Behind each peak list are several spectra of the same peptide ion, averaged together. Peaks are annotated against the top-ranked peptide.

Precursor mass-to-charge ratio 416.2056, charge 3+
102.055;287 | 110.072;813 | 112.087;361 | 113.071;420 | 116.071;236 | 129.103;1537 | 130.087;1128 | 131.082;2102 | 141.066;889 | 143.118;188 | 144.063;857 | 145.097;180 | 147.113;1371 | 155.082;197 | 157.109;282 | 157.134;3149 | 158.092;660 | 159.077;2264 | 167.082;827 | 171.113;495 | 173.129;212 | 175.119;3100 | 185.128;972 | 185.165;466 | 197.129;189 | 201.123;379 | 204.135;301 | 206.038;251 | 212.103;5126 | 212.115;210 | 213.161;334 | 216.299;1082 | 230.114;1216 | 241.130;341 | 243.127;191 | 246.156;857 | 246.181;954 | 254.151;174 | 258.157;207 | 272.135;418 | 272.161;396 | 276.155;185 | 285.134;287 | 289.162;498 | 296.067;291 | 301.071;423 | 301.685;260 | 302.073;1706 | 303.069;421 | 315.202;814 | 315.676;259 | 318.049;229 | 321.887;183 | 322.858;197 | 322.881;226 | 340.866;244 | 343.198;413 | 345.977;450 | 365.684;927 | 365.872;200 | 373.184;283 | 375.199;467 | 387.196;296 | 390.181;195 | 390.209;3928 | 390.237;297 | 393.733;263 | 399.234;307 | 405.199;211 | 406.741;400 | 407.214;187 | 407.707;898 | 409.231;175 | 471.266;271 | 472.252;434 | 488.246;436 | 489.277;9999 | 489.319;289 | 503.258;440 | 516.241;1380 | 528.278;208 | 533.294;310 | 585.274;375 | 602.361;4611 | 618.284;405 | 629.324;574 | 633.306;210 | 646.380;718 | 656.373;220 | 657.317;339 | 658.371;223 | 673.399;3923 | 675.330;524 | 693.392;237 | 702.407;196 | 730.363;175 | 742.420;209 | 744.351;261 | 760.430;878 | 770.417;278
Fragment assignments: 175.119 is y1+ | 246.156 is y2+ | 375.199 is y3+ | 503.258 is y4+ | 618.284 is y5+ | 258.157 is b2+ | 387.196 is b3+ | 516.241 is b4+ | 629.324 is b5+ | 744.351 is b6+ | 157.109 is y1-H2O+ | 158.092 is y1-NH3+ | 243.127 is y4-H2O++ | 241.130 is b2-NH3+ | 488.246 is a4+ | 102.055 is Imm-E | 112.087 is Imm-R-NH3
Sequence: TREELN(+0.98)QEAR (0.55); alternatively TREELDQEAR (0.35)

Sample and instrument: The specimen is from Escherichia coli. Ion dissociation was performed by HCD.